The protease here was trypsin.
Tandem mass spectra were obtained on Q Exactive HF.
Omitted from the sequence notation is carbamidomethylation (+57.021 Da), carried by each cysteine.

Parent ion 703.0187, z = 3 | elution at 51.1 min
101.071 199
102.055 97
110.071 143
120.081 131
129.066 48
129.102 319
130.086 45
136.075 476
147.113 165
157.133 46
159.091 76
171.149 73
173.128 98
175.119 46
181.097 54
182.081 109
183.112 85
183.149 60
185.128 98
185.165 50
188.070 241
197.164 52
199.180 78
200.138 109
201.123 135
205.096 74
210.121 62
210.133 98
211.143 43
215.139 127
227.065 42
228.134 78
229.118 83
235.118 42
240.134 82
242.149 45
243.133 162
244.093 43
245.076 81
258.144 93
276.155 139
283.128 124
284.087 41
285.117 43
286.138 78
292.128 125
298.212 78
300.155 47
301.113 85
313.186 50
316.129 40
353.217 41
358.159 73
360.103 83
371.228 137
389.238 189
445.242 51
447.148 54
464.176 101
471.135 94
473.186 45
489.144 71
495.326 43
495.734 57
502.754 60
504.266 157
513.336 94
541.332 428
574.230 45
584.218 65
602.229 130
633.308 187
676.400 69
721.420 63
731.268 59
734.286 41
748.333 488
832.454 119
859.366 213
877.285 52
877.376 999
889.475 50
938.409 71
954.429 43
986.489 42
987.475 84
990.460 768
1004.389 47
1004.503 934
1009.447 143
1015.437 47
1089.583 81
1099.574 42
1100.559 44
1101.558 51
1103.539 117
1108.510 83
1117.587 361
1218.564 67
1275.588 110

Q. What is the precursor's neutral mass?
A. A neutral mass of 2106.034 Da follows from (m/z − 1.00728) × 3.

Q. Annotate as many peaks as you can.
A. 101.071 is immonium Q, 102.055 is immonium E, 129.102 is y1-H2O, 130.086 is y1-NH3, 136.075 is immonium Y, 147.113 is y1, 201.123 is int DI-CO, 215.139 is int IE-CO, 227.065 is int ED-H2O, 229.118 is int DI, 243.133 is int IE, 245.076 is int ED, 258.144 is y2-H2O, 276.155 is y2, 286.138 is int GDI, 292.128 is int YQ, 300.155 is int IEG, 301.113 is int QGD, 353.217 is b3-H2O, 358.159 is int IED, 360.103 is int DED, 371.228 is b3, 389.238 is y3, 445.242 is b8^2, 464.176 is int YQGD, 473.186 is int DEDL, 489.144 is int EDED, 495.734 is y8^2, 502.754 is b9^2, 504.266 is y4, 513.336 is a5, 541.332 is b5, 633.308 is y5, 748.333 is y6, 832.454 is b7, 859.366 is y7-H2O, 877.376 is y7, 889.475 is b8, 986.489 is b9-H2O, 987.475 is b9-NH3, 990.460 is y8, 1004.503 is b9, 1099.574 is b10-H2O, 1100.559 is b10-NH3, 1101.558 is b10-NH3+i, 1103.539 is y9, 1117.587 is b10, 1218.564 is y10, 1275.588 is y11

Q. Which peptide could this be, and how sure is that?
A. KIEGLYQGDIIEDEDLEK, firm, 99%

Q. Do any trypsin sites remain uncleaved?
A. The missed-cleavage count is 1, with no cut after K1.

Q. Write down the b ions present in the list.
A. b3, b5, b7, b8, b9 and b10.